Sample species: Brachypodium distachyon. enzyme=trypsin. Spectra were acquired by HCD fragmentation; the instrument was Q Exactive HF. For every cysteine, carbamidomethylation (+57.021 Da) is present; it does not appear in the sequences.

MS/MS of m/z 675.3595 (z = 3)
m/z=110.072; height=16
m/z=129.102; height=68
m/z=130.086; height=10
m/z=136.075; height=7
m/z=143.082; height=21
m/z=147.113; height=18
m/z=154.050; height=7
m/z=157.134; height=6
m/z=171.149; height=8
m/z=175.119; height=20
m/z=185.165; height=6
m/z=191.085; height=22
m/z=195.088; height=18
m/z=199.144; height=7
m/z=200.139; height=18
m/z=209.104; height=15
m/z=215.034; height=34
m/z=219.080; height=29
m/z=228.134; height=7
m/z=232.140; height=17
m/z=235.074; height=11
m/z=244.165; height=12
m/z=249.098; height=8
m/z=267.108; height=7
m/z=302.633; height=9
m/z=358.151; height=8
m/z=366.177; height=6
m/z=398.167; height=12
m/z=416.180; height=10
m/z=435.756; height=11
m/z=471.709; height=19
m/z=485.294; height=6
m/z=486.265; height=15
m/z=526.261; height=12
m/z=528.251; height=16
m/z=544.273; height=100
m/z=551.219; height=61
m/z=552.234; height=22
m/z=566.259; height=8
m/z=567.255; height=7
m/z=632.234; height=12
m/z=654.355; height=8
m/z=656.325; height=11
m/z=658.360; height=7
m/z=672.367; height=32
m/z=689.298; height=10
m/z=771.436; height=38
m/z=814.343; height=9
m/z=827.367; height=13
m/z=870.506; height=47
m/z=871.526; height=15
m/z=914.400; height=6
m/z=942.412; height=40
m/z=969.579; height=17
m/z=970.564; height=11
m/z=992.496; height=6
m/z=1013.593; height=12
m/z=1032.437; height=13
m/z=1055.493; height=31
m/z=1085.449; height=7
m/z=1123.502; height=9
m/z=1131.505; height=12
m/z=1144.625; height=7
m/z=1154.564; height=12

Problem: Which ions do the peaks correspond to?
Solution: 110.072 [Imm-H] | 129.102 [y1-H2O] | 130.086 [y1-NH3] | 147.113 [y1] | 171.149 [int VV-CO] | 199.144 [int VV] | 228.134 [int VGA] | 235.074 [b2] | 398.167 [int PGQD] | 435.756 [y8²⁺] | 471.709 [b9²⁺] | 485.294 [y9²⁺] | 526.261 [y5-H2O] | 528.251 [b10²⁺] | 544.273 [y5] | 654.355 [y6-H2O] | 672.367 [y6] | 771.436 [y7] | 870.506 [y8] | 942.412 [b9] | 969.579 [y9] | 1055.493 [b10] | 1154.564 [b11]

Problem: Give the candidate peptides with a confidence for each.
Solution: SM[Oxidation]TQHNVGALVVVKPGQDK
Certainty: near certain
Could also be: n/a